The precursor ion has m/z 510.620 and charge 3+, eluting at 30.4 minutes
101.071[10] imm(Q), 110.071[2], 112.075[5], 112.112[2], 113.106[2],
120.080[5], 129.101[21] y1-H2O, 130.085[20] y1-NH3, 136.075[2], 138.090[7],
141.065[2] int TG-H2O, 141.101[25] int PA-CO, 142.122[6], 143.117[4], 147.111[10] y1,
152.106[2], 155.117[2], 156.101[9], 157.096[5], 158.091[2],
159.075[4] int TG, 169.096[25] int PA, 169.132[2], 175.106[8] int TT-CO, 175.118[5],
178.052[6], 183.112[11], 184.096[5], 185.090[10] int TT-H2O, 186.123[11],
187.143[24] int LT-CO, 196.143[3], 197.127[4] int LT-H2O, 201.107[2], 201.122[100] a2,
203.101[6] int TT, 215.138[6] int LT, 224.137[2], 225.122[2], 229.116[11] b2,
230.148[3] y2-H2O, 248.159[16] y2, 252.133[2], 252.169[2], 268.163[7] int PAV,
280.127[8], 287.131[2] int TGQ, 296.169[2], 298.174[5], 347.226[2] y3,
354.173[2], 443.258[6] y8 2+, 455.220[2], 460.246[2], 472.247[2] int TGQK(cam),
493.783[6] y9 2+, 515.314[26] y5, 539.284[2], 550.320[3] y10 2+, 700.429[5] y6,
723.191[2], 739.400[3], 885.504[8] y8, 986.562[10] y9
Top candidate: DLTTITGQK(cam)PAVTK (prob. 0.90)
Mods: carbamidomethylation on K9; Calculated mass: 1528.8461 Da; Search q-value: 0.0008; Source protein: Large ribosomal subunit protein uL5 (rplE, Q9L0C8); Observed mass: 1528.838 Da; Order not shown by the fragments: D1-L2, G7-Q8, P10-A11

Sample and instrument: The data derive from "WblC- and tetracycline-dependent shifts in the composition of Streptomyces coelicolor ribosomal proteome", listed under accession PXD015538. Sample from Streptomyces coelicolor A3(2). Experimental condition: strain: A3(2); material: 70S ribosome fraction; genotype: wblC deletion mutant; treatment: tetracycline; dose: 0.25 µg/ml; time: 2 h. The enzyme used for digestion was trypsin. Instrument and fragmentation method: Q Exactive, HCD.